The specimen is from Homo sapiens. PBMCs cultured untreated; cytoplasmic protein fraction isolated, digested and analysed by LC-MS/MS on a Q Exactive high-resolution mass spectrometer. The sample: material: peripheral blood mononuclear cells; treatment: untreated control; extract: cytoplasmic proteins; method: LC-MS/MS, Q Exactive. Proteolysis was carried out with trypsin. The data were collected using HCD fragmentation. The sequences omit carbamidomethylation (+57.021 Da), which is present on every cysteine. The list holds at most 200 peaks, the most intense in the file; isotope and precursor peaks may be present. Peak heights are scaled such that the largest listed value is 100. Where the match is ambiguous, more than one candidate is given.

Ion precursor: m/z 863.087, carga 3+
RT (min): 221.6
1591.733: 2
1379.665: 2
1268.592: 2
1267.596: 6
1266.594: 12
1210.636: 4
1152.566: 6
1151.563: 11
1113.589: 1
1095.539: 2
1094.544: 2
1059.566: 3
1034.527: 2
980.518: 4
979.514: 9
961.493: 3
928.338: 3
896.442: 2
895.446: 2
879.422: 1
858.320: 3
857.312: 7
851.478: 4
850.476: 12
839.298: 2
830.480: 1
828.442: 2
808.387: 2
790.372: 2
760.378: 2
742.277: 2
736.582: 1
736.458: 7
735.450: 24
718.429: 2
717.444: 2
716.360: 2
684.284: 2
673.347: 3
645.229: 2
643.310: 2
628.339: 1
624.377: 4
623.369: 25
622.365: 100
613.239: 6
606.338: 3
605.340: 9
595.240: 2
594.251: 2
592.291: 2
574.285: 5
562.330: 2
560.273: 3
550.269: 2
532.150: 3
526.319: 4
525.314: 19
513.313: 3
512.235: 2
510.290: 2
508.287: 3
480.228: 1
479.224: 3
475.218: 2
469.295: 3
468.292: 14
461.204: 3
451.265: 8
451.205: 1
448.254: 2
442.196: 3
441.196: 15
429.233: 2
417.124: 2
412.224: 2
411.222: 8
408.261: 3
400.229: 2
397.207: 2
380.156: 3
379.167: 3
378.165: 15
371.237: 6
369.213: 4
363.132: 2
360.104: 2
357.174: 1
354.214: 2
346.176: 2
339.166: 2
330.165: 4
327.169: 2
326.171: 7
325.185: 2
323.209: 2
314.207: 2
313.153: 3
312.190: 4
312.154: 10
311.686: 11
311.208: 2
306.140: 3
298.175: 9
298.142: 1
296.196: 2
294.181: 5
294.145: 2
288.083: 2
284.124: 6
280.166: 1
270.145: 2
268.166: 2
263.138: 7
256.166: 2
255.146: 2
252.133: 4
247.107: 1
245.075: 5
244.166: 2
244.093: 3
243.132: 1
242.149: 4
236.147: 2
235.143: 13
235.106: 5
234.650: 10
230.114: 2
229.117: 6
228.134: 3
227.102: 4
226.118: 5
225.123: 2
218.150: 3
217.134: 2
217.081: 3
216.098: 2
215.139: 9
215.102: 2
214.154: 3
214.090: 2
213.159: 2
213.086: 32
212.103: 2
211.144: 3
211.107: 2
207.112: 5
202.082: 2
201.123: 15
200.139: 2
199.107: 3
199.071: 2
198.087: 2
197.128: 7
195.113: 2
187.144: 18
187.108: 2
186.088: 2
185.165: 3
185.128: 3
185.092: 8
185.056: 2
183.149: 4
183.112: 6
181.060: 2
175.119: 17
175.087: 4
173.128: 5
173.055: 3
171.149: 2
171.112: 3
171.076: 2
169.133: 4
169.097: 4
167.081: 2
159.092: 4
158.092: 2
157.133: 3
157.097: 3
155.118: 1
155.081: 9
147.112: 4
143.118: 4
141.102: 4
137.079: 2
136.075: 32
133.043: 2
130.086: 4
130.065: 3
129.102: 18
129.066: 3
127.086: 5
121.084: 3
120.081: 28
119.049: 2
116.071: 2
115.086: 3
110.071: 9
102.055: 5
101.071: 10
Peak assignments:
- 175.119: y1
- 371.237: y3
- 468.292: y4
- 234.650: y4++
- 525.314: y5
- 622.365: y6
- 311.686: y6++
- 735.450: y7
- 850.476: y8
- 979.514: y9
- 1094.544: y10
- 1151.563: y11
- 1266.594: y12
- 1379.665: y13
- 263.138: b2
- 378.165: b3
- 592.291: b5
- 158.092: y1-NH3
- 354.214: y3-NH3
- 451.265: y4-NH3
- 508.287: y5-NH3
- 605.340: y6-NH3
- 718.429: y7-NH3
- 574.285: b5-H2O
- 673.347: b6-H2O
- 760.378: b7-H2O
- 235.143: a2
- 127.086: internal-PG-CO
- 141.102: internal-AP-CO
- 155.081: internal-PG
- 169.097: internal-AP
- 169.133: internal-PV-CO
- 173.055: internal-DG
- 173.128: internal-TV-CO
- 183.112: internal-TV-H2O
- 183.149: internal-LP-CO
- 185.092: internal-PD-CO
- 187.108: internal-VS
- 187.144: internal-LT-CO
- 195.113: internal-PP
- 197.128: internal-PV
- 201.123: internal-TV
- 207.112: internal-SF-CO
- 211.144: internal-LP
- 213.086: internal-PD
- 215.102: internal-VD
- 215.139: internal-LT
- 217.081: internal-DE-CO
- 229.117: internal-DL
- 235.106: internal-SF
- 245.075: internal-DE
- 252.133: internal-PGP
- 268.166: internal-LPG
- 284.124: internal-APD
- 288.083: internal-DGD
- 294.181: internal-PPV
- 296.196: internal-LTV-H2O
- 312.154: internal-DLT-H2O
- 314.207: internal-LTV
- 326.171: internal-PDI
- 330.165: internal-DLT
- 360.104: internal-DED
- 397.207: internal-APDI
- 417.124: internal-DGDE
- 429.233: internal-VDLT
- 441.196: internal-PDID
- 448.254: internal-PGPPV
- 102.055: Imm-E
- 120.081: Imm-F
- 136.075: Imm-Y
- 121.084: Imm-F isotope
- 137.079: Imm-Y isotope
- 214.090: internal-PD isotope
- 236.147: a2 isotope
- 312.190: y6++ isotope
- 379.167: b3 isotope
- 442.196: internal-PDID isotope
- 469.295: y4 isotope
- 526.319: y5 isotope
- 606.338: y6-NH3 isotope
- 623.369: y6 isotope
- 624.377: y6 2nd isotope
- 736.458: y7 isotope
- 851.478: y8 isotope
- 980.518: y9 isotope
- 1095.539: y10 isotope
- 1152.566: y11 isotope
- 1267.596: y12 isotope
- 1268.592: y12 2nd isotope
Match: YVDLTVSFAPDIDGDEDLPGPPVR
How sure: 0.99
Modified residues: none; Cleavages seen: 15 of 23; Observed mass: 2586.239 Da; Order not fixed by the main ion series: Y1-V2, L4-T5, V6-D11, P22-V23